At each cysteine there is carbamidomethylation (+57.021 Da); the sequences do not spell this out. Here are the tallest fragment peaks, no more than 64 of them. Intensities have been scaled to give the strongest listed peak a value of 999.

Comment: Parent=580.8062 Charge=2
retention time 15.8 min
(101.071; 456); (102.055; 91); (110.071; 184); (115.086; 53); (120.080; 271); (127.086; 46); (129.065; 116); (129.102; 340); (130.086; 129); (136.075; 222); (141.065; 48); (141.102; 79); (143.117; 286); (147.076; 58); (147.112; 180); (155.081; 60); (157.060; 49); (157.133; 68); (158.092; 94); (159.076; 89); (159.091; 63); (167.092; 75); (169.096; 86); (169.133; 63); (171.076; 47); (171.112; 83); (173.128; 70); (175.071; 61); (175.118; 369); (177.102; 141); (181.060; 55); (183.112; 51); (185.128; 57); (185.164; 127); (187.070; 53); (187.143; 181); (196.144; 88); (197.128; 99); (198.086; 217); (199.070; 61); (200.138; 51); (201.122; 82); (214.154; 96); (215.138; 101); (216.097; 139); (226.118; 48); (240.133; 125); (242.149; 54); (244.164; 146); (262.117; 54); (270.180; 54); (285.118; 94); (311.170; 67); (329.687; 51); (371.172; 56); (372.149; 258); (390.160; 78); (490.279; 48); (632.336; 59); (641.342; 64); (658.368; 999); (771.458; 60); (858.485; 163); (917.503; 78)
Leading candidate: SSQSIPAAMLR
Probability: 99%
Modified residues: none
Elemental formula: C48H85N15O16S
Share of listed intensity explained: 39%
Backbone bonds with an ion: 6 of 10
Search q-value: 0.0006
Precursor neutral mass: 1159.598 Da
Order taken from the database: P6-A7, A8-L10
Peak annotations:
658.368: y6
101.071: immonium Q
175.118: y1
372.149: b4-H2O
858.485: y8
240.133: internal PAA
285.118: b3-H2O
158.092: y1-NH3
390.160: b4
641.342: y6-NH3
175.071: b2
771.458: y7
147.076: a2
371.172: internal PAAM
329.687: y6++
157.060: b2-H2O
490.279: y4

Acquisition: For digestion, trypsin was used. The fragmentation method was HCD, and the measurements were made on Q Exactive HF.